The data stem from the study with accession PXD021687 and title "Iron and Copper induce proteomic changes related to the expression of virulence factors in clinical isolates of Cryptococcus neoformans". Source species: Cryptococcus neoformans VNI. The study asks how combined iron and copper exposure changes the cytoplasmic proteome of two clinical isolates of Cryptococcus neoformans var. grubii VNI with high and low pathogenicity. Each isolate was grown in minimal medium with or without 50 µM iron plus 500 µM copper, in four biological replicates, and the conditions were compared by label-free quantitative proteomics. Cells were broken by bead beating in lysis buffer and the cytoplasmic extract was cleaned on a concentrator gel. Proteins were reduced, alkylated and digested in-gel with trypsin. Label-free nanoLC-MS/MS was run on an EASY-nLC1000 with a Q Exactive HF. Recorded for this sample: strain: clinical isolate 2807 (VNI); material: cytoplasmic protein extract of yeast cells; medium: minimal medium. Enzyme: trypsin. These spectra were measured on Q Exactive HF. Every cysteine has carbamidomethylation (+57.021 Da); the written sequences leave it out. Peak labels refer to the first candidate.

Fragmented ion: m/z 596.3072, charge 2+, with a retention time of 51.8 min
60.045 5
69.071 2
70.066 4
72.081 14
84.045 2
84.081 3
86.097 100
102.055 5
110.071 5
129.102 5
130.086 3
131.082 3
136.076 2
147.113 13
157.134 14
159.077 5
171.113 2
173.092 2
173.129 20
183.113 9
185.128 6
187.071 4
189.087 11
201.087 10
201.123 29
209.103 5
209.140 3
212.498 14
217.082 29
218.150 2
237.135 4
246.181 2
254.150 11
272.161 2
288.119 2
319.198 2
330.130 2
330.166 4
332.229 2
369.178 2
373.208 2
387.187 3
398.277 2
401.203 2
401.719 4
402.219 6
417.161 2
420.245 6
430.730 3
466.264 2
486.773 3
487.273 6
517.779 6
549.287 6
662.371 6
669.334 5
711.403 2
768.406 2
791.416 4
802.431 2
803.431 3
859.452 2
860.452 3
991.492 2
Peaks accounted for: 60.045 (Imm-S), 84.045 (Imm-E-H2O), 84.081 (Imm-K-NH3), 86.097 (Imm-L/I), 102.055 (Imm-E), 129.102 (y1-H2O), 130.086 (y1-NH3), 131.082 (SA-CO internal), 147.113 (y1), 159.077 (SA internal), 173.092 (TA internal), 173.129 (a2), 183.113 (b2-H2O), 201.087 (AE internal), 201.123 (b2), 218.150 (y2), 254.150 (b3-H2O), 272.161 (b3), 288.119 (SAE internal), 319.198 (y3), 330.130 (AEE internal), 373.208 (a4), 401.203 (b4), 417.161 (SAEE internal), 420.245 (y4), 549.287 (y5), 662.371 (y6), 791.416 (y7), 991.492 (y9)
Likeliest peptide: ISAEELQ(deam)TTAK
Estimated probability: 99%
Error: -2.7 ppm; Share of listed intensity explained: 59%; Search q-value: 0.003; Protein match: 5-methyltetrahydropteroyltriglutamate--homocysteine S-methyltransferase (CNAG_01890, J9VXF1); Position in protein: 30-40; Protein's organism: Cryptococcus neoformans; Measured neutral mass: 1190.600 Da